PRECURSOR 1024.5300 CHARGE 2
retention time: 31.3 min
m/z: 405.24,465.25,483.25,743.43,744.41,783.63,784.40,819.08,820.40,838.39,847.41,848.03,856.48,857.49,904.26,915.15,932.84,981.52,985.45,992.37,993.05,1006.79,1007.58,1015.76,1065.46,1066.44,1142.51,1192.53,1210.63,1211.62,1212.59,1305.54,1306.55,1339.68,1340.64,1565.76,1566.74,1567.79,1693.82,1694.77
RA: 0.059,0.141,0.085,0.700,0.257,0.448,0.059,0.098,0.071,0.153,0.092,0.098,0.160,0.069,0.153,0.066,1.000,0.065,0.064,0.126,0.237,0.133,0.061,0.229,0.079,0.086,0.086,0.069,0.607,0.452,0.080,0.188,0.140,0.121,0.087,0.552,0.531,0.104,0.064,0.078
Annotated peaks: {"y(3) +TER": 405.24, "y(6) +PLK": 743.43, "y(7) +I": 856.48, "y(8) +E": 985.45, "y(10) +PQ": 1210.63, "y(11) +E": 1339.68, "y(13) +PE": 1565.76, "y(13) 2+": 783.63, "y(14) 2+ +A": 819.08, "y(15) +G": 1693.82, "y(15) 2+": 847.41, "y(16) 2+ +L": 904.26, "y(17) 2+ +G": 932.84, "b(6)": 483.25, "b(9) +PEE": 838.39, "b(12) +PQE": 1192.53, "b(13) +I": 1305.54, "b(6)-H2O": 465.25, "b(9)-H2O": 820.40, "prec-H2O 2+": 1015.76, "y(6) M+1": 744.41, "y(7) M+1": 857.49, "y(10) M+1": 1211.62, "b(13) M+1": 1306.55, "y(11) M+1": 1340.64, "y(13) M+1": 1566.74, "y(15) M+1": 1694.77}
Hits: {"SPGLGAPEEPQEIPLKTER": "fairly confident"}
Molecular formula: C89H146N24O31
Calculated monoisotopic mass: 2047.0586 Da
Explained intensity: 84%
Bond coverage: 11 of 18
Observed mass: 2047.045 Da

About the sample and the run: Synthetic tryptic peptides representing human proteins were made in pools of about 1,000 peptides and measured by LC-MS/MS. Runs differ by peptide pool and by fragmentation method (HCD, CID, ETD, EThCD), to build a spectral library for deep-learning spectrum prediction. Acquisition details: instrument Orbitrap Fusion ETD, fragmentation CID. Fragment m/z values are accurate only to about 0.5. Origin: chemical peptide synthesis.